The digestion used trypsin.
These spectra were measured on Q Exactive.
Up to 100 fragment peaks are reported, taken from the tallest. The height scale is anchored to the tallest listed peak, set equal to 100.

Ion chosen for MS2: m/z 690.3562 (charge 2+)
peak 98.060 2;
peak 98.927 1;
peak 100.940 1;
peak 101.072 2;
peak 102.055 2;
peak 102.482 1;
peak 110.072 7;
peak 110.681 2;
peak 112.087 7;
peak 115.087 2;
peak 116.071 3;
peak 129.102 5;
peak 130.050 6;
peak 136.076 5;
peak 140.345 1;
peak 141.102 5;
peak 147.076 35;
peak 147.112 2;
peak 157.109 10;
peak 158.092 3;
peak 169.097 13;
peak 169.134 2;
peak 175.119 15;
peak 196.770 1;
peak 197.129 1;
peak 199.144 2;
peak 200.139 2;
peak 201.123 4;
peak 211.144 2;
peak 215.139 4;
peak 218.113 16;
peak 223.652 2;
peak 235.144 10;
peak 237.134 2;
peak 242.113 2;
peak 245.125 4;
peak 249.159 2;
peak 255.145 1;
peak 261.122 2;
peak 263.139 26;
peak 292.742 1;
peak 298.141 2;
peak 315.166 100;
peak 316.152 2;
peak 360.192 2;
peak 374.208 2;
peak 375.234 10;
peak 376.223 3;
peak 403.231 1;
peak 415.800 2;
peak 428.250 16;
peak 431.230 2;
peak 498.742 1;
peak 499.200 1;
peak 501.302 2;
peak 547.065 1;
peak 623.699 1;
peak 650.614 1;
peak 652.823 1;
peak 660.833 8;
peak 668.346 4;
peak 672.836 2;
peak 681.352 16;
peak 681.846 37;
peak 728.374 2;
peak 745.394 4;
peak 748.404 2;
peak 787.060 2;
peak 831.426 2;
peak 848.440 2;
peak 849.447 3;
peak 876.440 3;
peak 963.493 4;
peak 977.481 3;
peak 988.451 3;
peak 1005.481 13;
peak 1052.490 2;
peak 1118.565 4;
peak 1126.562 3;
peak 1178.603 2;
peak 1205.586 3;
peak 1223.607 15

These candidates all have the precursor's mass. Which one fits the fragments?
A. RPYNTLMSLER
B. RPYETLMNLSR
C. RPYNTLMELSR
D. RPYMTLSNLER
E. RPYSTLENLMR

C fits best. b and y ions matched in the spectrum: 9 for A, 8 for B, 12 for C, 5 for D and 5 for E.

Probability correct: 0.99
Peak identities: 102.055 = immonium E, 112.087 = immonium R-NH3, 136.076 = immonium Y, 157.109 = y1-H2O, 158.092 = y1-NH3, 175.119 = y1, 237.134 = b2-NH3, 245.125 = y2-NH3, 375.234 = y3, 681.352 = p-H2O^2, 681.846 = p-NH3^2, 728.374 = b6-NH3, 745.394 = b6, 748.404 = y6, 848.440 = a7, 849.447 = y7, 876.440 = b7, 963.493 = y8, 977.481 = a8, 988.451 = b8-NH3, 1005.481 = b8, 1118.565 = b9, 1126.562 = y9, 1205.586 = b10, 1223.607 = y10